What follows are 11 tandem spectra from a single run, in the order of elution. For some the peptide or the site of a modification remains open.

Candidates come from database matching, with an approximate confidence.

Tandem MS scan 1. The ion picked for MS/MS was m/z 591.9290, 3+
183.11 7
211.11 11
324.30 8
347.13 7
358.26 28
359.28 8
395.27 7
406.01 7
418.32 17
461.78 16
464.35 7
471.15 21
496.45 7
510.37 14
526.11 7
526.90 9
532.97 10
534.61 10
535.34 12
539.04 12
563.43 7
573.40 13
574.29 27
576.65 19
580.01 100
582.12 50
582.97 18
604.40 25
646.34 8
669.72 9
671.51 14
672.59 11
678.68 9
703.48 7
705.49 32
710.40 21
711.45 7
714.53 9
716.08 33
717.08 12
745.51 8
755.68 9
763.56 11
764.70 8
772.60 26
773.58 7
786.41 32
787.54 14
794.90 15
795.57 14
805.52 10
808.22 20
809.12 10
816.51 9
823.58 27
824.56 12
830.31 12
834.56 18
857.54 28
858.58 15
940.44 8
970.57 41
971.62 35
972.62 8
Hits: {"NDN(deam)HPMTEETWATVK": "65%", "N(deam)DNHPMTEETWATVK": "25%"}
Same sequence; the site is what is uncertain.
Precursor neutral mass: 1772.765 Da
Ions assigned (first sequence): [(418.32, "y(4)"), (461.78, "b(8)-H2O(2+)"), (464.35, "b(4)-H2O"), (532.97, "y(9)(2+)"), (535.34, "b(9)(2+)"), (604.40, "y(5)"), (705.49, "y(6)"), (710.40, "b(6)"), (711.45, "b(6) iso1"), (714.53, "b(12)(2+)"), (805.52, "b(14)-H2O(2+)"), (816.51, "y(7)-H2O"), (834.56, "y(7)"), (940.44, "b(8)")]

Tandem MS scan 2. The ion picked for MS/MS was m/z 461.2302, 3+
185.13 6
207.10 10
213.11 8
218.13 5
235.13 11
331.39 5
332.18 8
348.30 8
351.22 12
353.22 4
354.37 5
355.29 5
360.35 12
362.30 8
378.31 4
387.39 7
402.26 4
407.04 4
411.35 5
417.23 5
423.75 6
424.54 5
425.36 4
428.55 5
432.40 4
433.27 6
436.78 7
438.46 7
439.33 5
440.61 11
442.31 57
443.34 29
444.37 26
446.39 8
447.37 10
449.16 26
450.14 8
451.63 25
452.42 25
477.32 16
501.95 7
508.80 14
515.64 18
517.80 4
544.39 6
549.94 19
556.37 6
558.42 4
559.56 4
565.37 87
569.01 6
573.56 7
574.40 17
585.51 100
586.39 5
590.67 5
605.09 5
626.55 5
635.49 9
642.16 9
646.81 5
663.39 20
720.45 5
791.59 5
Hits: {"AYLVNTGWN(deam)GTGK": "98%"}
Mods: deamidation on N9
Chemical formula: C62H92N16O20
Backbone bonds with an ion: 8 of 12
Precursor neutral mass: 1380.669 Da
Ions assigned: [(207.10, "a(2)"), (235.13, "b(2)"), (332.18, "y(6)(2+) or b(6)(2+)"), (348.30, "b(3)"), (351.22, "b(7)-H2O(2+)"), (360.35, "b(7)(2+)"), (362.30, "y(4)"), (411.35, "y(8)(2+)"), (447.37, "b(4)"), (477.32, "y(5)"), (508.80, "y(10)-H2O(2+)"), (517.80, "y(10)(2+)"), (544.39, "b(5)-NH3"), (565.37, "y(11)-H2O(2+)"), (574.40, "y(11)(2+)"), (663.39, "y(6)"), (720.45, "y(7)")]

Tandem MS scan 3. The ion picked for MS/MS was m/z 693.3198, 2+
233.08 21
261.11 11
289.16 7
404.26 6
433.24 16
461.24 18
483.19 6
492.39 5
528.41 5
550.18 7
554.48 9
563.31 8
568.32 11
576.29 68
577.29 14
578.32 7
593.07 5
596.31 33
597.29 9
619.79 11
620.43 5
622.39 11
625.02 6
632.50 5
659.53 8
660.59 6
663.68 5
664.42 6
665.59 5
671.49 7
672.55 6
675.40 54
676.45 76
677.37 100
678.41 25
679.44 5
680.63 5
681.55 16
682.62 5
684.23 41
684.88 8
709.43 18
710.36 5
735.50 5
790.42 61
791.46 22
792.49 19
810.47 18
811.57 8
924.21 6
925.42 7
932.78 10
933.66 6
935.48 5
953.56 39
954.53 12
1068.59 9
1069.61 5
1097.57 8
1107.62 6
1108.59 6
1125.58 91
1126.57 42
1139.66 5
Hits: {"FIGDYLTN(deam)GDGGR": "99%"}
Mods: deamidation on N8
Chemical formula: C60H88N16O22
Backbone bonds with an ion: 10 of 12
Precursor neutral mass: 1384.625 Da
Ions assigned: [(233.08, "a(2)"), (261.11, "b(2)"), (289.16, "y(3)"), (404.26, "y(4)"), (433.24, "b(4)"), (461.24, "y(5)"), (554.48, "y(11)-H2O(2+)"), (563.31, "y(11)(2+)"), (568.32, "a(5)"), (576.29, "y(6)"), (577.29, "y(6) iso1"), (596.31, "b(5)"), (597.29, "b(5) iso1"), (619.79, "y(12)(2+)"), (677.37, "y(7)"), (678.41, "y(7) iso1"), (684.23, "prec-H2O(2+)"), (709.43, "b(6)"), (710.36, "b(6) iso1"), (790.42, "y(8)"), (791.46, "y(8) iso1"), (810.47, "b(7)"), (811.57, "b(7) iso1"), (925.42, "b(8)"), (935.48, "y(9)-H2O"), (953.56, "y(9)"), (954.53, "y(9) iso1"), (1068.59, "y(10)"), (1097.57, "b(10)"), (1107.62, "y(11)-H2O"), (1125.58, "y(11)"), (1126.57, "y(11) iso1")]

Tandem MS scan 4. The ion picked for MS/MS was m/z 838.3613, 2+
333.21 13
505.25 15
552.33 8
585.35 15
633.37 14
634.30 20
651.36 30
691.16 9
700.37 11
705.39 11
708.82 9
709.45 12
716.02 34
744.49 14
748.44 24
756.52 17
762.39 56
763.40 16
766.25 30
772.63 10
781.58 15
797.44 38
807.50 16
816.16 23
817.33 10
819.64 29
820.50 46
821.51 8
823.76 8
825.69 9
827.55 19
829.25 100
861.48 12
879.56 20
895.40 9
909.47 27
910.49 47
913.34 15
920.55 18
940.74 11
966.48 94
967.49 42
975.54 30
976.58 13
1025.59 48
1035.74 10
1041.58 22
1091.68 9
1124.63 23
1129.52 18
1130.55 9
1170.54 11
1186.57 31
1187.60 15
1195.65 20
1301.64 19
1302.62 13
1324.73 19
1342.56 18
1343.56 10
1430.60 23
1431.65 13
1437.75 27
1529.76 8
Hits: {"LMEDGYGFGAEGDWK isolated at M+1": "99%"}
Mods: none
Chemical formula: C75H103N17O25S
Backbone bonds with an ion: 12 of 14
Precursor neutral mass: 1674.708 Da (M+1 peak)
Ions assigned: [(333.21, "y(2)"), (505.25, "y(4)"), (634.30, "y(5)"), (651.36, "y(12)(2+)"), (705.39, "y(6)"), (709.45, "b(6)"), (716.02, "y(13)(2+)"), (762.39, "y(7)"), (763.40, "y(7) iso1"), (766.25, "b(7)"), (781.58, "y(14)(2+)"), (829.25, "prec-H2O(2+)"), (895.40, "b(8)-H2O"), (909.47, "y(8)"), (913.34, "b(8)"), (966.48, "y(9)"), (967.49, "y(9) iso1"), (1041.58, "b(10)"), (1129.52, "y(10)"), (1130.55, "y(10) iso1"), (1170.54, "b(11)"), (1186.57, "y(11)"), (1187.60, "y(11) iso1"), (1301.64, "y(12)"), (1302.62, "y(12) iso1"), (1342.56, "b(13)"), (1343.56, "b(13) iso1"), (1430.60, "y(13)"), (1431.65, "y(13) iso1")]

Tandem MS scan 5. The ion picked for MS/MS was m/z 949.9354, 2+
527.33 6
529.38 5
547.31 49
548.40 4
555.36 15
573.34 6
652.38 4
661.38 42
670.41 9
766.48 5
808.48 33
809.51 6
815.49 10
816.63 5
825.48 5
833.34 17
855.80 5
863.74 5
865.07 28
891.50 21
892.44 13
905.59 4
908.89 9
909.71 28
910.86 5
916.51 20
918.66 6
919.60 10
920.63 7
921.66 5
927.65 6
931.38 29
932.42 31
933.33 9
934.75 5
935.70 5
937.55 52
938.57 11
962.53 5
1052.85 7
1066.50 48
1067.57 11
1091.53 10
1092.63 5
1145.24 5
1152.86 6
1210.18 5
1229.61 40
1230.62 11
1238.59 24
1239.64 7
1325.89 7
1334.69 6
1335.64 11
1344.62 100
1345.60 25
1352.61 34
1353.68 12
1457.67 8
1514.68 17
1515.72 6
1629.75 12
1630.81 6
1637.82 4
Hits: {"GIVN(deam)GIDYEEFNPSTDK": "95%"}
Mods: deamidation on N4
Chemical formula: C83H123N19O32
Backbone bonds with an ion: 12 of 16
Precursor neutral mass: 1897.856 Da
Ions assigned: [(527.33, "a(6)"), (529.38, "y(5)-H2O"), (547.31, "y(5)"), (548.40, "y(5) iso1"), (555.36, "b(6)"), (652.38, "b(7)-H2O"), (661.38, "y(6)"), (670.41, "b(7)"), (808.48, "y(7)"), (809.51, "y(7) iso1"), (815.49, "y(14)(2+) or b(8)-H2O"), (833.34, "b(8)"), (865.07, "y(15)(2+)"), (937.55, "y(8)"), (938.57, "y(8) iso1"), (962.53, "b(9)"), (1066.50, "y(9)"), (1067.57, "y(9) iso1"), (1091.53, "b(10)"), (1092.63, "b(10) iso1"), (1229.61, "y(10)"), (1230.62, "y(10) iso1"), (1238.59, "b(11)"), (1239.64, "b(11) iso1"), (1334.69, "b(12)-H2O"), (1335.64, "b(12)-NH3"), (1344.62, "y(11)"), (1345.60, "y(11) iso1"), (1352.61, "b(12)"), (1353.68, "b(12) iso1"), (1457.67, "y(12)"), (1514.68, "y(13)"), (1515.72, "y(13) iso1"), (1629.75, "y(14)"), (1630.81, "y(14) iso1"), (1637.82, "b(15)")]

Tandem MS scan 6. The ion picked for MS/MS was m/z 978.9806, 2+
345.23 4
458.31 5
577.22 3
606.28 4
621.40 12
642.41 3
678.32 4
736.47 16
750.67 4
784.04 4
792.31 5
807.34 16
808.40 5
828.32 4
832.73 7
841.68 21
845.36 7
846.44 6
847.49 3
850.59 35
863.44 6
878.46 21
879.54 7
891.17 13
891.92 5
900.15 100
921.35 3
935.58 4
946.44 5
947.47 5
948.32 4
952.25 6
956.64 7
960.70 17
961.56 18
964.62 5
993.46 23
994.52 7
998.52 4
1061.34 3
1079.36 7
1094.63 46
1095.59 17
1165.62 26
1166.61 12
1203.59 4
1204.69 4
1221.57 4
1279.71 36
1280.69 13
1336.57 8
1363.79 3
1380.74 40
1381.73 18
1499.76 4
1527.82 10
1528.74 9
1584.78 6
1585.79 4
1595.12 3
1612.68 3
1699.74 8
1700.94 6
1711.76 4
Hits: {"SAVN(deam)GFTNATDAADYLVVK": "95%"}
Mods: deamidation on N4
Chemical formula: C86H133N21O31
Backbone bonds with an ion: 17 of 18
Precursor neutral mass: 1955.947 Da
Ions assigned: [(458.31, "y(4)"), (577.22, "b(6)"), (621.40, "y(5)"), (678.32, "b(7)"), (736.47, "y(6)"), (792.31, "b(8)"), (807.34, "y(7)"), (808.40, "y(7) iso1"), (841.68, "y(16)-H2O(2+)"), (845.36, "b(9)-H2O"), (850.59, "y(16)(2+)"), (863.44, "b(9)"), (878.46, "y(8)"), (879.54, "y(8) iso1"), (891.17, "y(17)-H2O(2+)"), (900.15, "y(17)(2+)"), (935.58, "y(18)(2+)"), (946.44, "b(10)-H2O"), (947.47, "b(10)-NH3"), (948.32, "b(10)-NH3 iso1"), (993.46, "y(9)"), (994.52, "y(9) iso1"), (1079.36, "b(11)"), (1094.63, "y(10)"), (1095.59, "y(10) iso1"), (1165.62, "y(11)"), (1166.61, "y(11) iso1"), (1203.59, "b(13)-H2O"), (1221.57, "b(13)"), (1279.71, "y(12)"), (1280.69, "y(12) iso1"), (1336.57, "b(14)"), (1380.74, "y(13)"), (1381.73, "y(13) iso1"), (1499.76, "b(15)"), (1527.82, "y(14)"), (1528.74, "y(14) iso1"), (1584.78, "y(15)"), (1585.79, "y(15) iso1"), (1612.68, "b(16)"), (1699.74, "y(16)"), (1700.94, "y(16) iso1"), (1711.76, "b(17)")]

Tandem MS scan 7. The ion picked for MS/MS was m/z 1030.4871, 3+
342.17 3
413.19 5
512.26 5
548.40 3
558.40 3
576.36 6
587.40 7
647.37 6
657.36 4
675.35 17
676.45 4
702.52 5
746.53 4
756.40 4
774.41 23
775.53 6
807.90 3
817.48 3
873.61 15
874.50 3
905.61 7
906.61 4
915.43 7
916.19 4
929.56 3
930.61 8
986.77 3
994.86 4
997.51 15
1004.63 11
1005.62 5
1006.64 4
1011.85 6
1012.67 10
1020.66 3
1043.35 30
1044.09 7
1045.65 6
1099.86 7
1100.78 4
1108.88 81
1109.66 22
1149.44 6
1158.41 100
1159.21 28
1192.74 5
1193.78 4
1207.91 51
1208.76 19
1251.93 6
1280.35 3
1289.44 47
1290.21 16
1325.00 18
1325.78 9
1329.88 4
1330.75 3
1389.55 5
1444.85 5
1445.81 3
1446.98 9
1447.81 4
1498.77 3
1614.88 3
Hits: {"VPDEAYVVMPN(deam)QMGIDHFDLDDALGAQK": "60%", "VPDEAYVVMPNQ(deam)MGIDHFDLDDALGAQK": "15%", "VPDEAYVVMPNQMGIDHFDLDDALGAQK isolated at M+1": "15%"}
A deamidated peptide is hard to tell from a heavier isotope of the unmodified one.
Precursor neutral mass: 3088.439 Da
Ions assigned (first sequence): [(512.26, "b(5)"), (587.40, "y(6)"), (647.37, "a(6)"), (657.36, "b(6)-H2O"), (675.35, "b(6)"), (676.45, "b(6) iso1"), (702.52, "y(7)"), (756.40, "b(7)-H2O"), (774.41, "b(7)"), (775.53, "b(7) iso1"), (807.90, "y(15)(2+)"), (817.48, "y(8)"), (873.61, "y(16)(2+) or b(8)"), (930.61, "y(9)"), (997.51, "y(27)(3+)"), (1004.63, "b(9)"), (1005.62, "b(9) iso1"), (1043.35, "y(19)(2+)"), (1045.65, "y(10)"), (1108.88, "y(20)(2+)"), (1158.41, "y(21)(2+)"), (1192.74, "y(11)"), (1193.78, "y(11) iso1"), (1207.91, "y(22)(2+)"), (1289.44, "y(23)(2+)"), (1325.00, "y(24)(2+)"), (1444.85, "y(13)"), (1445.81, "y(13) iso1"), (1446.98, "y(26)(2+)"), (1614.88, "y(15)")]

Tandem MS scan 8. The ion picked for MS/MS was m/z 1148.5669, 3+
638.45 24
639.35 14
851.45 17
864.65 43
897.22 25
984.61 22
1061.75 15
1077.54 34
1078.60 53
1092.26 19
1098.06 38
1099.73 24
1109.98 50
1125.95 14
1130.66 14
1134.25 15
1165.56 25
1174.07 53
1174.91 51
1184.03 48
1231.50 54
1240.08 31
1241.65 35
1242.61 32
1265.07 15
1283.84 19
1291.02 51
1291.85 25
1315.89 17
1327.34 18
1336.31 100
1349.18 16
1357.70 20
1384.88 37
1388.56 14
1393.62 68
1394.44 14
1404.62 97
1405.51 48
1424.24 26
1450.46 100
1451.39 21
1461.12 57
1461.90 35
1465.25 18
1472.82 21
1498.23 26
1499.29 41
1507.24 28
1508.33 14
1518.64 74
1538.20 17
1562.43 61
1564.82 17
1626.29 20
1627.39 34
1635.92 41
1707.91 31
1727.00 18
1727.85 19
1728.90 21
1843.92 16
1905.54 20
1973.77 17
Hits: {"GLFLDLDPLIEADSDINMDDYLTNIIDSFR": "90%"}
Mods: none
Chemical formula: C153H235N35O53S
Backbone bonds with an ion: 12 of 29
Precursor neutral mass: 3442.679 Da
Ions assigned: [(864.65, "b(16)(2+) or y(7)"), (984.61, "b(9)"), (1078.60, "y(9)"), (1109.98, "y(19)(2+)"), (1174.07, "y(20)(2+)"), (1184.03, "b(21)(2+)"), (1240.08, "b(22)(2+)"), (1241.65, "y(10)"), (1242.61, "y(10) iso1"), (1291.02, "b(23)(2+)"), (1393.62, "y(24)(2+)"), (1404.62, "b(25)(2+)"), (1461.12, "b(26)(2+)"), (1498.23, "y(26)-H2O(2+)"), (1507.24, "y(26)(2+)"), (1518.64, "b(27)(2+)"), (1626.29, "b(29)-H2O(2+)")]

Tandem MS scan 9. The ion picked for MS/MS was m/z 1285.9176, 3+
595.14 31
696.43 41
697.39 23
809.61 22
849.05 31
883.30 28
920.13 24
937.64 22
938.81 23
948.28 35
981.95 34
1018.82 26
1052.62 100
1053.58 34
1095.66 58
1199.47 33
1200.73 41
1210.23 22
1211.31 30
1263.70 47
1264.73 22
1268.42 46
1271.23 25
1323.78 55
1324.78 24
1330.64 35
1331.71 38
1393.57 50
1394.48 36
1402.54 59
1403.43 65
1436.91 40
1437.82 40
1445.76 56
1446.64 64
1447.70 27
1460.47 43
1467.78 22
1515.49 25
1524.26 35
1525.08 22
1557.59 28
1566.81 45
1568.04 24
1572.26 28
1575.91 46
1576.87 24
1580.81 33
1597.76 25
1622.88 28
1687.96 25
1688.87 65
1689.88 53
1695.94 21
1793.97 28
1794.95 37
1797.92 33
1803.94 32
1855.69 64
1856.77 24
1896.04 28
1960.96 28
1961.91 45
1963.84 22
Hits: none found
Precursor neutral mass: 3854.731 Da

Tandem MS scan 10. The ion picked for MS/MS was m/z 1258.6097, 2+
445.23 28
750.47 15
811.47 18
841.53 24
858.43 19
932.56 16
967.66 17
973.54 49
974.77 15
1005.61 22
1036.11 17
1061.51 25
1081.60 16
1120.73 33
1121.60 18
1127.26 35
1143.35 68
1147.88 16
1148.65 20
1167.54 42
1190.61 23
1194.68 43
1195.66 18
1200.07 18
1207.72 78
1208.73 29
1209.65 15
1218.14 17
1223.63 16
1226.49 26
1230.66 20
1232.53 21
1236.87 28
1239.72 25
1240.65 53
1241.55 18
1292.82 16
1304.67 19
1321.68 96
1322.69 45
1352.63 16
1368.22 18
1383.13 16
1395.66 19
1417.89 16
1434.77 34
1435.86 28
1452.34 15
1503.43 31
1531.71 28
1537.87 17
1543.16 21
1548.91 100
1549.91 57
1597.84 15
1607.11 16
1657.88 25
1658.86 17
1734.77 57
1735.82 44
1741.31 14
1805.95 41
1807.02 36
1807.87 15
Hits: {"VMFQGFAWNLNSFDQEGVQLGK isolated at M+1": "99%"}
Mods: none
Chemical formula: C115H167N29O33S
Backbone bonds with an ion: 12 of 21
Precursor neutral mass: 2515.205 Da (M+1 peak)
Ions assigned: [(445.23, "y(4)"), (841.53, "y(8)-NH3"), (858.43, "y(8)"), (967.66, "b(8)"), (973.54, "y(9)"), (1005.61, "y(18)(2+)"), (1081.60, "b(9)"), (1120.73, "y(10)"), (1121.60, "y(10) iso1"), (1143.35, "y(20)(2+)"), (1190.61, "y(11)-NH3"), (1194.68, "b(10)"), (1195.66, "b(10) iso1"), (1207.72, "y(11)"), (1208.73, "y(11) iso1"), (1304.67, "y(12)-NH3"), (1321.68, "y(12)"), (1322.69, "y(12) iso1"), (1395.66, "b(12)"), (1434.77, "y(13)"), (1435.86, "y(13) iso1"), (1531.71, "y(14)-NH3"), (1548.91, "y(14)"), (1549.91, "y(14) iso1"), (1657.88, "b(14)"), (1658.86, "b(14) iso1"), (1734.77, "y(15)"), (1735.82, "y(15) iso1"), (1805.95, "y(16)"), (1807.02, "y(16) iso1")]

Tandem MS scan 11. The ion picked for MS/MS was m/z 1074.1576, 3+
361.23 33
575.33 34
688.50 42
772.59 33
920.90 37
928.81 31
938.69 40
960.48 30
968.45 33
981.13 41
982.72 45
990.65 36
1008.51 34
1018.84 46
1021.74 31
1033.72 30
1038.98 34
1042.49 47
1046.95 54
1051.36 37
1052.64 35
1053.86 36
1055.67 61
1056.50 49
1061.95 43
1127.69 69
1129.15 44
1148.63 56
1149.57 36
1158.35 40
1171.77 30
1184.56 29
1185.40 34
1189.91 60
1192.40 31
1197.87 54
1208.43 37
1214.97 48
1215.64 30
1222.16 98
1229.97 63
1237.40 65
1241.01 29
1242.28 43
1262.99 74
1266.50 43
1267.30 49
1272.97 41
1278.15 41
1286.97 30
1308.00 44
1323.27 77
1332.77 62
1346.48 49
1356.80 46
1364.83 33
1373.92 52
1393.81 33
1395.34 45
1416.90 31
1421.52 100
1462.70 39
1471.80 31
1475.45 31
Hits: {"DYDYSFNYDYDTLQDLDNGDVITITIK isolated at M+1": "70%", "DYDYSFN(deam)YDYDTLQDLDNGDVITITIK": "15%"}
A deamidated peptide is hard to tell from a heavier isotope of the unmodified one.
Precursor neutral mass: 3219.451 Da (M+1 peak)
Ions assigned (first sequence): [(361.23, "y(3)"), (575.33, "y(5)"), (688.50, "y(6)"), (1158.35, "y(20)(2+)"), (1171.77, "y(11)-NH3"), (1214.97, "y(21)(2+)"), (1266.50, "b(21)(2+)"), (1323.27, "b(22)(2+)"), (1346.48, "b(10)"), (1373.92, "b(23)(2+)"), (1416.90, "y(13)")]

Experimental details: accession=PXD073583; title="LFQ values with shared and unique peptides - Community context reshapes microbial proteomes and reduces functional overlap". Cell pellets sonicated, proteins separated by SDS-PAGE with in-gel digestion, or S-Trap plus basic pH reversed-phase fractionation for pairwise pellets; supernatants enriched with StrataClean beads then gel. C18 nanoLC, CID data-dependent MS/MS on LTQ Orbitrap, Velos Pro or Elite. Sample details: medium: YCFA medium. The enzyme used for digestion was trypsin. Fragmentation mode: CID. Expect fragment mass errors of up to 0.5 m/z.